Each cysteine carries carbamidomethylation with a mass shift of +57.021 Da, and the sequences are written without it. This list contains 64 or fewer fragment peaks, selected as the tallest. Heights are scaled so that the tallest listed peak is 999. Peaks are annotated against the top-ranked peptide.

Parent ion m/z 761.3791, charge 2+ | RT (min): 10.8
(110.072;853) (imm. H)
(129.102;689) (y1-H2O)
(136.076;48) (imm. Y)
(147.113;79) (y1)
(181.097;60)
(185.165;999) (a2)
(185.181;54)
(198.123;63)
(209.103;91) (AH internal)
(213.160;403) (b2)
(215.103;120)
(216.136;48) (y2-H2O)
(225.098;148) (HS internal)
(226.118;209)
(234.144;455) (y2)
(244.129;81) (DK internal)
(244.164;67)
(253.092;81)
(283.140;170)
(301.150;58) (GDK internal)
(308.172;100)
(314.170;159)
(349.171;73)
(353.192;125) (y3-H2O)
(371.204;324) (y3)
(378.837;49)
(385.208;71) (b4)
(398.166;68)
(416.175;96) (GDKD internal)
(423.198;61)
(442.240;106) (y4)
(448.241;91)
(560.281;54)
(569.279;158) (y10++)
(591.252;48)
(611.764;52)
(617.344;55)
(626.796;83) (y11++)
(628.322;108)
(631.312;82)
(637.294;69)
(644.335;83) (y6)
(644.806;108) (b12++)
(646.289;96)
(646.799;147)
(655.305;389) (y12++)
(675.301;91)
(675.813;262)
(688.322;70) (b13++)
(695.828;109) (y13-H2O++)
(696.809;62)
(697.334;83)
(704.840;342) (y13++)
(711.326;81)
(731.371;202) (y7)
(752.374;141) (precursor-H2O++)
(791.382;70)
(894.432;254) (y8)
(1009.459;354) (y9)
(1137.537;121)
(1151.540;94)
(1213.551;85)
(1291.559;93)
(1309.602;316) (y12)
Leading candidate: IVGDKDYSTTAHSK
Match probability: 0.99
Mods: none; Chemical formula: C65H104N18O24; Matched intensity: 70%; Bonds covered: 12 of 13; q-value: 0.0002; Neutral mass: 1520.744 Da; Stretches of unproven order: none

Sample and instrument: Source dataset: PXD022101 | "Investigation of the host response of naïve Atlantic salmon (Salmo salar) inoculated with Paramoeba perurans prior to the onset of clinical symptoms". The sample under study is from Salmo salar. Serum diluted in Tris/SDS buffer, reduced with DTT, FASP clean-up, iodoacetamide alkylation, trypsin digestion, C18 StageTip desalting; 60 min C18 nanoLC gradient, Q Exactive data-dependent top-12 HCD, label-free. Sample conditions: material: blood serum. The proteins had been digested by trypsin. Fragmentation: HCD; instrument: Q Exactive.